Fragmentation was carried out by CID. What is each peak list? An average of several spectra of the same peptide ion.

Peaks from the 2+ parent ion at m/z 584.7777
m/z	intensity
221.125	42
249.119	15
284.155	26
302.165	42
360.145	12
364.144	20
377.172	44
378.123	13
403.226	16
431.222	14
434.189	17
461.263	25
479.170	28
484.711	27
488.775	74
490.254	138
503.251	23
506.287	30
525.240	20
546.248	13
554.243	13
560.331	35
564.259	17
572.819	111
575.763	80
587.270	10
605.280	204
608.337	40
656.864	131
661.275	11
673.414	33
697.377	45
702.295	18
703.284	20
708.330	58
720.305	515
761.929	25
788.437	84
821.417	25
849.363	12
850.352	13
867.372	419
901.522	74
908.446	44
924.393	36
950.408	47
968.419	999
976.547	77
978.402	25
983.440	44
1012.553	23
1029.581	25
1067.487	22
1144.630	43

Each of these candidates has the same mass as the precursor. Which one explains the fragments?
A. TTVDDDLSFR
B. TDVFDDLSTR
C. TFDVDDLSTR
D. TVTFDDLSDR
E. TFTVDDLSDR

D
Matched ions (b and y): 4 for A, 1 for B, 3 for C, 11 for D and 7 for E.

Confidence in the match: confident
Explained peaks:
377.172,y3
490.254,y4
605.280,y5
720.305,y6
867.372,y7
434.189,y7++
968.419,y8
484.711,y8++
1067.487,y9
302.165,b3
564.259,b5
360.145,y3-NH3
587.270,y5-H2O
702.295,y6-H2O
703.284,y6-NH3
849.363,y7-H2O
850.352,y7-NH3
950.408,y8-H2O
525.240,y9-H2O++
284.155,b3-H2O
431.222,b4-H2O
546.248,b5-H2O
661.275,b6-H2O
575.763,p-H2O++
221.125,int. TF-CO
249.119,int. TF
364.144,int. TFD
378.123,int. FDD
479.170,int. TFDD